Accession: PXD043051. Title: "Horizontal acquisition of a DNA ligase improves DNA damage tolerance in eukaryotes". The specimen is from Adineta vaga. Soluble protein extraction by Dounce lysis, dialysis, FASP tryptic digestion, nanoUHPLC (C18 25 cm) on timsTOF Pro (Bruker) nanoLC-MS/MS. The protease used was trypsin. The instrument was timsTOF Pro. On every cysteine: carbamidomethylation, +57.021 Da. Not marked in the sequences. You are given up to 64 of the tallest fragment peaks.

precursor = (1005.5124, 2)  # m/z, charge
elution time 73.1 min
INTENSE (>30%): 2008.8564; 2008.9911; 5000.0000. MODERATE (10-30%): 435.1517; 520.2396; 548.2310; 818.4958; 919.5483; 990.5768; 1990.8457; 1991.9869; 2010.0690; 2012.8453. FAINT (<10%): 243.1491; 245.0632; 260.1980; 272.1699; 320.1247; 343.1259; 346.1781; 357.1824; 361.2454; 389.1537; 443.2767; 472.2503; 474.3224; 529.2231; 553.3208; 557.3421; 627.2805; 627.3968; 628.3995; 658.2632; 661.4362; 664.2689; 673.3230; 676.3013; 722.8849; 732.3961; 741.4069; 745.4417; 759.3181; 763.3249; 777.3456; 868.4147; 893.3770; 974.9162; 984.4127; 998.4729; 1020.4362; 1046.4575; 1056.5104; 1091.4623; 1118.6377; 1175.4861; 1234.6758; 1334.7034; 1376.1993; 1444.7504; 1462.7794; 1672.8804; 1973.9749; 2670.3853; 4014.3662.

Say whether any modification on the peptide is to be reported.
No modification to report.

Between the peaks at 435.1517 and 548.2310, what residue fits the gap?
The two peaks differ by 113.0793; this matches leucine or isoleucine (L/I), residue mass 113.0841.

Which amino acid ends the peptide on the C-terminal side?
K = lysine.

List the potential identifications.
DGFDIQTDQATGTSVLTIK, probability 99%

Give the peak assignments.
260.1980 is y2; 320.1247 is b3; 361.2454 is y3; 435.1517 is b4; 474.3224 is y4; 520.2396 is a5; 548.2310 is b5; 676.3013 is b6; 722.8849 is y14-H2O++; 759.3181 is b7-H2O; 777.3456 is b7; 818.4958 is y8; 919.5483 is y9; 990.5768 is y10; 1020.4362 is b9; 1091.4623 is b10; 1118.6377 is y11; 1175.4861 is b11-NH3; 1334.7034 is y13; 1444.7504 is y14-H2O; 1462.7794 is y14; 1672.8804 is y16-H2O

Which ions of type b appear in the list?
b3, b4, b5, b6, b7, b9 and b10.

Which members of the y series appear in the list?
y2, y3, y4, y8, y9, y10, y11, y13 and y14.

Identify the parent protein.
Ig-like domain-containing protein (EDS130_LOCUS40038, A0A815Q749, Adineta ricciae), residues 4081 to 4099; the same sequence is also encoded elsewhere (other genes: 1).

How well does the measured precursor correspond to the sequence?
Computed m/z 1005.5049, giving +7.4 ppm error.